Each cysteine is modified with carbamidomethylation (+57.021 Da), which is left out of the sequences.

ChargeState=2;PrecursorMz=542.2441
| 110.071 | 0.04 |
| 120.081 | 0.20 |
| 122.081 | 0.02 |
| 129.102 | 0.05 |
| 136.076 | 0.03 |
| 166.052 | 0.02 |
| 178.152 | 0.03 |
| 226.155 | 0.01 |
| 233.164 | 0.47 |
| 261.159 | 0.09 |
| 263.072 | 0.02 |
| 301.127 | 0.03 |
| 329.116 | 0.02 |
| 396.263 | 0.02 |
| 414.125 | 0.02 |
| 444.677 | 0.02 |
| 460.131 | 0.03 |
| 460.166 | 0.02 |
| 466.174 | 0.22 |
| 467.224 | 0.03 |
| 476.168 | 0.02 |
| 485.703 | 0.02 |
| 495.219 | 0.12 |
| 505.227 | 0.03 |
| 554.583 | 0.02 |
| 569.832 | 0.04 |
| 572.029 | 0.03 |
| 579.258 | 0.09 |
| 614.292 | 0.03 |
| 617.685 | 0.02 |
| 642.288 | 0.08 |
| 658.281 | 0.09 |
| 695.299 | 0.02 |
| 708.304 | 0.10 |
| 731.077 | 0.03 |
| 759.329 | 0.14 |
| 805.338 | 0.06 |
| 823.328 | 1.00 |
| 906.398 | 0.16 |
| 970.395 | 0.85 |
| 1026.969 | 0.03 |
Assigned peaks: y(1)+ 166.052; y(2)+ 329.116; y(3)+ 466.174; y(4)+ 579.258; y(5)+ 708.304; y(6)+ 823.328; y(7)+ 970.395; y(7)++ 485.703; b(2)+ 261.159; b(4)+ 505.227; y(6)-CH4SO+ 759.329; y(7)-CH4SO+ 906.398; a(2)+ 233.164; int. HY 301.127; int. DEIH 495.219; H immonium 110.071; F immonium 120.081; Y immonium 136.076
Leading candidate: IFDEIHYM(+15.99)
Probability correct: 0.99
Mods: oxidation on M8; Monoisotopic mass: 1082.4743 Da; Matched intensity: 83%; Bonds covered: 7 of 7; Protein match: Exosome RNA helicase MTR4 (MTREX, P42285); Species: Homo sapiens; Neutral mass: 1082.474 Da; Order not shown by the fragments: none

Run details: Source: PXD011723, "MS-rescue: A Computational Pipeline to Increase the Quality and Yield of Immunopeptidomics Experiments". Sample origin: Homo sapiens. Sample conditions: strain: Jurkat; material: cells; health: T-cell acute lymphoblastic leukemia; treatment: lysis with sodium deoxycholate; dose: 0.25% (w/v); extract: HLA class I immunoprecipitation (W6/32); fraction: pooled odd fractions. Which protease was used? None; the peptides were measured undigested. Mass spectrometer: Orbitrap Fusion Lumos.